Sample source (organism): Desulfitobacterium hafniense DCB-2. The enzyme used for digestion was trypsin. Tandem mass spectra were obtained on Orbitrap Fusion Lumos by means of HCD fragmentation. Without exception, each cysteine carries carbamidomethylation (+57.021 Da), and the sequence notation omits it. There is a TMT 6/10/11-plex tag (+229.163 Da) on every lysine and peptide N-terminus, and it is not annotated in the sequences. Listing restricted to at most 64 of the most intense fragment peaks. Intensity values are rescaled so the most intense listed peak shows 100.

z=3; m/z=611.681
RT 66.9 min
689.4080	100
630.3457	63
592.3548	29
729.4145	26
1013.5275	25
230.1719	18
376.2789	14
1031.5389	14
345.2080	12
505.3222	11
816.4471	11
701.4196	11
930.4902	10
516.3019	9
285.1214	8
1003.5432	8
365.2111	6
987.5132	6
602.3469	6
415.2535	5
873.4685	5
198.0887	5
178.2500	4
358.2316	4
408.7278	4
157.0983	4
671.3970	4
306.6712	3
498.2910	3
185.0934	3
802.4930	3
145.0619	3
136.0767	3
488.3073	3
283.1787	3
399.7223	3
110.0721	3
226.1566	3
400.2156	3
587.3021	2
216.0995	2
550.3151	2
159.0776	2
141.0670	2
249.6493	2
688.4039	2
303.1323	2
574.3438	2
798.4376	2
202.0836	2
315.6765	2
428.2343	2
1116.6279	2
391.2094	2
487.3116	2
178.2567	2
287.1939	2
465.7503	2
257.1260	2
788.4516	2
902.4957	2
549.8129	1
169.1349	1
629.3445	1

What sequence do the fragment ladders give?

The precursor sits at m/z 611.681 with charge 3+, so the neutral mass is 1832.021 Da.

Start at 19.018 (water plus a proton) and follow the y series from the C-terminus:
y1 376.2789: +357.2611 = K(+229.16)
y2 505.3222: +129.0433 = E
y3 592.3548: +87.0326 = S
y4 689.4080: +97.0532 = P
y5 802.4930: +113.0850 = L/I
From the last y ion to the intact peptide (MH+): 1030.54 = residues not identified by this step

b series, N-terminal residue first, counted from a proton (1.007):
b1 287.1939: +286.1866 = G with the terminal +229.16
b2 358.2316: +71.0377 = A
b3 415.2535: +57.0219 = G
b4 516.3019: +101.0484 = T
b5 630.3457: +114.0438 = N
b6 729.4145: +99.0688 = V
b7 816.4471: +87.0326 = S
b8 873.4685: +57.0214 = G
b9 930.4902: +57.0217 = G
b10 1031.5389: +101.0487 = T

For the matched peptide, GAGTNVSGGTIPSEK, the calculated mass is 1832.005 Da. The masses do not tell L from I, so that choice is not read from the ladders.

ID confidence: 99%
Explained peaks: int(GT-H2O) 141.0670, int(SG) 145.0619, int(PS-CO) 157.0983, int(GT) 159.0776, int(PS) 185.0934, int(TN-H2O) 198.0887, int(SGG) 202.0836, int(TN) 216.0995, tag ion 230.1719, b1 287.1939, int(SGGT) 303.1323, y4 2+ 345.2080, b2 358.2316, y1 376.2789, b3 415.2535, y2-H2O 487.3116, a4 488.3073, b4-H2O 498.2910, y2 505.3222, b4 516.3019, y3-H2O 574.3438, y3 592.3548, y10 2+ 602.3469, b5 630.3457, y4-H2O 671.3970, y4 689.4080, a6 701.4196, b6 729.4145, a7 788.4516, b7-H2O 798.4376, y5 802.4930, b7 816.4471, b8 873.4685, a9 902.4957, b9 930.4902, a10 1003.5432, b10-H2O 1013.5275, b10 1031.5389